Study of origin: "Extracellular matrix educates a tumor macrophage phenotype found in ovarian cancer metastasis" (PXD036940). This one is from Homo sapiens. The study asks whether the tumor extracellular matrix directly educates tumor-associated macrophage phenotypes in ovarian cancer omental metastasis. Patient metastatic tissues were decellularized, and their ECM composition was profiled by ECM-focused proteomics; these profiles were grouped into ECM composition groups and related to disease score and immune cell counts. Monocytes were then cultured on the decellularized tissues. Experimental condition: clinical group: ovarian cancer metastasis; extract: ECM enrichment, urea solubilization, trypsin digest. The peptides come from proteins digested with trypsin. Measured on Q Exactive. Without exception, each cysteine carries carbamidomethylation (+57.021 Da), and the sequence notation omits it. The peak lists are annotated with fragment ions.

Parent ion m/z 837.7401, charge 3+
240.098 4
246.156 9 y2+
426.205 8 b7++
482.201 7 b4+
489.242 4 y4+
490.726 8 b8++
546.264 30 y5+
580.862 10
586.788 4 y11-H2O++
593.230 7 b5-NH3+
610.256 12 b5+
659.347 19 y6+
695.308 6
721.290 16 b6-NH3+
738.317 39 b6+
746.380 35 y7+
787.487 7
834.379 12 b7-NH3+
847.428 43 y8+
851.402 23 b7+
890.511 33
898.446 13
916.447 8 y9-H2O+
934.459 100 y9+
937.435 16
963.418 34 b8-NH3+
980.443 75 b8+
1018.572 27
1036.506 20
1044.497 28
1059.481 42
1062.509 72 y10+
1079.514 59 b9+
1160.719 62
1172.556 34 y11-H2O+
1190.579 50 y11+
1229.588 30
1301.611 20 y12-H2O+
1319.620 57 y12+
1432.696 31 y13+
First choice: [Carbamyl]-HETAQQLEVLEQQSTSLGQDAR
Probability correct: 0.80
Other candidates: none of these [0.20]
Neutral mass: 2510.198 Da